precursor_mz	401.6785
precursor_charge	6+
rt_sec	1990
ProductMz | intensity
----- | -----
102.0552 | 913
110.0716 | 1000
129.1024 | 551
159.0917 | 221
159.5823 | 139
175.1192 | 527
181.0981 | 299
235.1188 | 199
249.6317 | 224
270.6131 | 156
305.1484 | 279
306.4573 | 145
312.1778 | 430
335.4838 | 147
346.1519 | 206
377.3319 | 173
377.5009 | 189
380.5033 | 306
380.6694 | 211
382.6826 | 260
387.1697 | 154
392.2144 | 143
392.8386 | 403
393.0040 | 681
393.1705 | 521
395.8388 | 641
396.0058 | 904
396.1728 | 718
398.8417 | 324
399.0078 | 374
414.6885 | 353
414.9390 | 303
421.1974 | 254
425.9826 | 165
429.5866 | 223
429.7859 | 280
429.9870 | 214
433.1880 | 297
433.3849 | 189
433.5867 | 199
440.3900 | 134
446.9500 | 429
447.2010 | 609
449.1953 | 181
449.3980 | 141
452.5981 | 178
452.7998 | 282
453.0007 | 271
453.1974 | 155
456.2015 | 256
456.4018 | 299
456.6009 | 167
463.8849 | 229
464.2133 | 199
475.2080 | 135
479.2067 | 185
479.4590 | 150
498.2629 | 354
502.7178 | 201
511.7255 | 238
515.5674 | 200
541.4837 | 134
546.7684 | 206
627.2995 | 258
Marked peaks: 102.0552 immonium E | 110.0716 immonium H | 159.0917 immonium W | 175.1192 y1 | 181.0981 a2 | 249.6317 y3^2+ | 305.1484 y4-H2O^2+ | 312.1778 y2 | 346.1519 b3 | 382.6826 y5^2+ | 398.8417 p-NH3^6+ | 399.0078 p-NH3^6+ 13C | 447.2010 y6^2+ | 456.2015 b4-H2O | 498.2629 y3 | 502.7178 y7-H2O^2+ | 511.7255 y7^2+ | 515.5674 y11^3+ | 627.2995 y4
Peptide candidates:
* [-17.0265]-QPHQEEEHEQKEEHEWHR (confidence 99%)
Modifications: cyclisation to pyroglutamate on the N-terminus
Molecular formula: C102H141N33O36
Calculated mass: 2404.0217 Da
Precursor mass error: +2.3 ppm
Cleavages seen: 9 of 17

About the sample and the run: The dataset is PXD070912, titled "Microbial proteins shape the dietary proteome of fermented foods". The sample: material: tempeh; extract: SDS lysate, S-Trap tryptic peptides. The protease used was trypsin. Spectra were recorded on Orbitrap Exploris 480 using HCD fragmentation.